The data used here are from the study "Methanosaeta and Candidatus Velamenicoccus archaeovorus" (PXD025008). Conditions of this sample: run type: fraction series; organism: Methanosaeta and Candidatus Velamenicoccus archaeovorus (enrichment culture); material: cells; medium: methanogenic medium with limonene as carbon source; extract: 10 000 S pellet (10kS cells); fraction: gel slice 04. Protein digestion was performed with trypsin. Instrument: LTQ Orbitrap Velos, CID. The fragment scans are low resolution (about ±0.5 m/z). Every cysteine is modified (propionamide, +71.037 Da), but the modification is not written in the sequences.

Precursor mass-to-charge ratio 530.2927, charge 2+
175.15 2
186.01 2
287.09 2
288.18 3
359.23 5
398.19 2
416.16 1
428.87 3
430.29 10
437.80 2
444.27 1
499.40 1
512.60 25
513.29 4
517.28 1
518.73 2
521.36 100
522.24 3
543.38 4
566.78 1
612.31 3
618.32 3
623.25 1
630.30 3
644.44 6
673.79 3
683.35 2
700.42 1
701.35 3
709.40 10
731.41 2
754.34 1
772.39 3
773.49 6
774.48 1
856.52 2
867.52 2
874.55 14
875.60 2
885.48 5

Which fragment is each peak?
175.15 y1 +R, 288.18 y2 +I, 359.23 y3 +A, 430.29 y4 +A, 543.38 y5 +L, 644.44 y6 +T, 773.49 y7 +E, 874.55 y8 +T, 186.01 b2 +GQ, 517.28 b5 +TET, 630.30 b6 +L, 701.35 b7 +A, 772.39 b8 +A, 885.48 b9 +I, 856.52 y8-H2O, 428.87 y8-H2O^2, 612.31 b6-H2O, 521.36 precursor-H2O^2, 774.48 y7 M+1, 875.60 y8 M+1

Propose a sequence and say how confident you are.
GQTETLAAIR
Match probability: 0.99

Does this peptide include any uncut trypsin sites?
It has none.

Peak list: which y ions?
y1, y2, y3, y4, y5, y6, y7 and y8.